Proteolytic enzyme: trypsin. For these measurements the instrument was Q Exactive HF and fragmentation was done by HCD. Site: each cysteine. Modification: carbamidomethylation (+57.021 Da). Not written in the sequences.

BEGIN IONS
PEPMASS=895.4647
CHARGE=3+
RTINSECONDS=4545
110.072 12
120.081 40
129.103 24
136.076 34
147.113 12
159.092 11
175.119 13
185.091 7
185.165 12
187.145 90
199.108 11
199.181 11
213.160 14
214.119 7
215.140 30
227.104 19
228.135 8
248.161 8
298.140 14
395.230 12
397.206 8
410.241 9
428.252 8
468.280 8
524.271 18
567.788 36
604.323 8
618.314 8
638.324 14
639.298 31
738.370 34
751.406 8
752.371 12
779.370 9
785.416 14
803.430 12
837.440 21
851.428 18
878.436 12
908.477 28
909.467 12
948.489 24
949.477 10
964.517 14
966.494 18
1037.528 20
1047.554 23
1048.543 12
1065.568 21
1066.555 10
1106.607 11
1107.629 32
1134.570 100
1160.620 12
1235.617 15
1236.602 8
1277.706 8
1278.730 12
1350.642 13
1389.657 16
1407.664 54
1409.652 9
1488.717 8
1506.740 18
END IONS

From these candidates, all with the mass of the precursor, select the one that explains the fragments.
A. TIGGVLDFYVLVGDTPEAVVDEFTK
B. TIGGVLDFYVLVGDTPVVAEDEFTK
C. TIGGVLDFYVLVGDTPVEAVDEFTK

A
Matched fragment ions of the b and y series: 22 for A, 19 for B and 20 for C.

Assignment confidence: 0.99
Fragment annotation:
120.081,F immonium
129.103,y1-H2O
136.076,Y immonium
147.113,y1
185.165,internal VL-CO
187.145,a2
199.108,internal TP
213.160,internal VL
214.119,internal GGV
215.140,b2
227.104,internal PE
228.135,internal IGG
248.161,y2
298.140,internal PEA
395.230,y3
397.206,internal PEAV
410.241,b5-H2O
428.252,b5
524.271,y4
567.788,y10++
618.314,y11++
639.298,y5
738.370,y6
785.416,b8-H2O
803.430,b8
837.440,y7
851.428,y16-NH3++
908.477,y8
948.489,b9-H2O
966.494,b9
1037.528,y9
1047.554,b10-H2O
1065.568,b10
1134.570,y10
1235.617,y11
1277.706,b12
1350.642,y12
1389.657,y13-H2O
1407.664,y13
1488.717,y14-H2O
1506.740,y14